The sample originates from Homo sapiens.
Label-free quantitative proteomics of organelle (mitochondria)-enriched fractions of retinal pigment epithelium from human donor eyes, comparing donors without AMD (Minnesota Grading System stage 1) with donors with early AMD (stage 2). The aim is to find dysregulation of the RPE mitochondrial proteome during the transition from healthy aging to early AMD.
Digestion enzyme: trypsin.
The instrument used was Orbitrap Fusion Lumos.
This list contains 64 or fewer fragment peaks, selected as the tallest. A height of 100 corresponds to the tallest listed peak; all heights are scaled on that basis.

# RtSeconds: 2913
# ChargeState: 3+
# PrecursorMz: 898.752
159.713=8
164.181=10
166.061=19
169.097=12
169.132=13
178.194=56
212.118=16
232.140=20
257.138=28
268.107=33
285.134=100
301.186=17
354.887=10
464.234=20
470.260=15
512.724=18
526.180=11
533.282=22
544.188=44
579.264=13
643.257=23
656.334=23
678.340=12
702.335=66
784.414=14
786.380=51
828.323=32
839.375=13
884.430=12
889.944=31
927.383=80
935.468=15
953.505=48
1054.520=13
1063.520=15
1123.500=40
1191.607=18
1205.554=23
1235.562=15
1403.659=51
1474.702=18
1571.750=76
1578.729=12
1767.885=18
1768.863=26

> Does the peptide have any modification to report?
Nope.

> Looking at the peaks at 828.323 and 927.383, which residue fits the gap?
Observed difference: 99.060. Matching residue: valine (V). Residue mass: 99.068.

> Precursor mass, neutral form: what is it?
2693.234 Da, found by subtracting 1.00728 from the m/z and multiplying the difference by 3.

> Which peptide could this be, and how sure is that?
FHPDTDDVPVPAPAGDQKEVDTSEK
Reliability: 0.99

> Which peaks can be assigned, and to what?
int(PA) at 169.097; a2 at 257.138; b2 at 285.134; y4 at 464.234; b9^2+ at 512.724; int(PDTDD) at 544.188; y5 at 579.264; int(PDTDDV) at 643.257; y6 at 678.340; y13^2+ at 702.335; y15^2+ at 786.380; b7 at 828.323; y17^2+ at 884.430; b8 at 927.383; y8 at 935.468; y9 at 1063.520; b10 at 1123.500; y23^2+ at 1205.554; y11 at 1235.562; y13 at 1403.659; y14 at 1474.702; y15 at 1571.750; y17 at 1767.885

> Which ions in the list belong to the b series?
b2, b7, b8, b9 and b10.

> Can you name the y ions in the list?
y4, y5, y6, y8, y9, y11, y13, y14, y15, y17 and y23.